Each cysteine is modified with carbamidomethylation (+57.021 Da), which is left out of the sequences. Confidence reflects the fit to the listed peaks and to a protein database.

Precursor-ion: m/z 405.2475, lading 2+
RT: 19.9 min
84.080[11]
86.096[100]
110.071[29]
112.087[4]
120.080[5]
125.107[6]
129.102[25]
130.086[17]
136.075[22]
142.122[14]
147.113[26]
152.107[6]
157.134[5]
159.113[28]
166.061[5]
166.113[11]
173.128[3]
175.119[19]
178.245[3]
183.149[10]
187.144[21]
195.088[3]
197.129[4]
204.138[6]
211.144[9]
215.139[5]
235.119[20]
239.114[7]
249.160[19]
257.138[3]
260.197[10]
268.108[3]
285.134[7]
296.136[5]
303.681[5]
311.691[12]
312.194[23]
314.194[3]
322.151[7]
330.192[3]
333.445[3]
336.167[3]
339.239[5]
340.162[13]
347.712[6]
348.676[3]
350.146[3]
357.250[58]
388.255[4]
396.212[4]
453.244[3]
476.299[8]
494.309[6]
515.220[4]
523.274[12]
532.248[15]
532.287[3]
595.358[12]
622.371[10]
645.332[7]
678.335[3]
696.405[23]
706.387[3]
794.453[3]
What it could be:
  LTTHPLK: firm, 99%
Mods: none | Theoretical neutral mass: 808.4807 Da | Precursor mass error: -0.3 ppm | Share of listed intensity explained: 59% | Bonds covered: 6 of 6 | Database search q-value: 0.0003 | Protein: Ribonuclease R (rnr, A0A2A6ED55) | Location: 43-49 | Species: Prevotella intermedia | Residues the ladder does not order: none
Peak labels: immonium K-17 84.080 | immonium L/I 86.096 | immonium H 110.071 | y1-18 129.102 | y1-17 130.086 | y1 147.113 | int PL-28 183.149 | a2 187.144 | b2-18 197.129 | int PL 211.144 | b2 215.139 | int HP 235.119 | int TH 239.114 | y2 260.197 | int TTH-18 322.151 | int THP 336.167 | y3-18 339.239 | int TTH 340.162 | y3 357.250 | b4 453.244 | y4-18 476.299 | y4 494.309 | b5-18 532.287 | y5 595.358 | y6 696.405

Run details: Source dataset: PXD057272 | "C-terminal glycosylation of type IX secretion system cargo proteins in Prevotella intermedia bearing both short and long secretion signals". Taxon: Prevotella intermedia ATCC 25611 = DSM 20706. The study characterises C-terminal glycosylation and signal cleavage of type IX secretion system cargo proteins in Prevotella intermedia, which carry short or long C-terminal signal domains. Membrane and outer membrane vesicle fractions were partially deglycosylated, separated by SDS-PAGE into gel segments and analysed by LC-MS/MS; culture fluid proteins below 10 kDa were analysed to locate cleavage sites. Sample details: strain: ATCC 25611; medium: brain-heart infusion and tryptic soy broth with hemin, vitamin K and cysteine; time: 24 h growth. Peptides were produced with trypsin as the protease. Instrument = Orbitrap Fusion Lumos.